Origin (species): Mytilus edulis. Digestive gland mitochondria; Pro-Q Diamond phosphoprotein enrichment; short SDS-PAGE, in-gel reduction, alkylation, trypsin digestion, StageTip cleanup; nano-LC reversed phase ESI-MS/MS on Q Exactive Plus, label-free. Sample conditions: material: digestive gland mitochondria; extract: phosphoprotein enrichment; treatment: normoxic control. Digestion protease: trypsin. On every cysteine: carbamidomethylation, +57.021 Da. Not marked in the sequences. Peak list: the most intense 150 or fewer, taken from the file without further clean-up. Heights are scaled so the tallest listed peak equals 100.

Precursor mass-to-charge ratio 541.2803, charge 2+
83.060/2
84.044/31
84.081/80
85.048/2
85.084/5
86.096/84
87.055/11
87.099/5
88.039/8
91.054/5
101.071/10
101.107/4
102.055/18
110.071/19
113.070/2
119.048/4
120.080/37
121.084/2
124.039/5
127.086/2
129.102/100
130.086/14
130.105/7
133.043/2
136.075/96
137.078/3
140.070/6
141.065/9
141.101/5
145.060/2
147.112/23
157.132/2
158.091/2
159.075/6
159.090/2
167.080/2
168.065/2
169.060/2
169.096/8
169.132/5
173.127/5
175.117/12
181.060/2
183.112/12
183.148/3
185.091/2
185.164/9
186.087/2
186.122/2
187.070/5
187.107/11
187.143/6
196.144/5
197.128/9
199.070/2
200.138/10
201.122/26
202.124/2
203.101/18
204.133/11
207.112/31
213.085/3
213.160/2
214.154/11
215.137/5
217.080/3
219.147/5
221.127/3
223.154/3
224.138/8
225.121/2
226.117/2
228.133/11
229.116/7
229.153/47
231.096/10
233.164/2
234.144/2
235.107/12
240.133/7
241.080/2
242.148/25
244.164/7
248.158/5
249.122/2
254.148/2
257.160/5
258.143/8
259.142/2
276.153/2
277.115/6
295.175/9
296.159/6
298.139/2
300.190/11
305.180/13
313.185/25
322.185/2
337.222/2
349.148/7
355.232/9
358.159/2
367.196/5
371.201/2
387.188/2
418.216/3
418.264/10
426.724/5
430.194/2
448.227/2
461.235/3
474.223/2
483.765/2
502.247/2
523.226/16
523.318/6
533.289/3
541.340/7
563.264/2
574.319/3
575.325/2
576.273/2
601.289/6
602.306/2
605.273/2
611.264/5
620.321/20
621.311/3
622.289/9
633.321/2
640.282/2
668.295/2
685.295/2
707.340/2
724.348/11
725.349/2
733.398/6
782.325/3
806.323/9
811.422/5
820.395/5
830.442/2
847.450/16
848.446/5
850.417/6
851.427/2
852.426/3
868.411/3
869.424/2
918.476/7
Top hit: YANISDIGTK (high, 99%)
Modified residues: none; Formula: C47H76N12O17; Calculated monoisotopic mass: 1080.5451 Da; Bond coverage: 9 of 9; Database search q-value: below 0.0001; Source protein: DNAH (MEDL_44678, A0A8S3TE41); Organism: Mytilus edulis; Precursor neutral mass: 1080.546 Da
Peak identities:
m/z 129.10: y1-H2O
m/z 136.08: immonium Y
m/z 86.10: immonium L/I
m/z 84.08: immonium K-NH3
m/z 207.11: a2
m/z 147.11: y1
m/z 620.32: y6
m/z 847.45: y8
m/z 130.09: y1-NH3
m/z 305.18: y3
m/z 235.11: b2
m/z 87.06: immonium N
m/z 418.26: y4
m/z 258.14: y5-H2O(2+)
m/z 88.04: immonium D
m/z 349.15: b3
m/z 130.11: y1-H2O+i
m/z 918.48: y9
m/z 733.40: y7
m/z 848.45: y8+i
m/z 248.16: y2
m/z 85.08: immonium K-NH3+i
m/z 87.10: immonium L/I+i
m/z 101.11: immonium K
m/z 137.08: immonium Y+i
m/z 533.29: y5
m/z 602.31: y6-H2O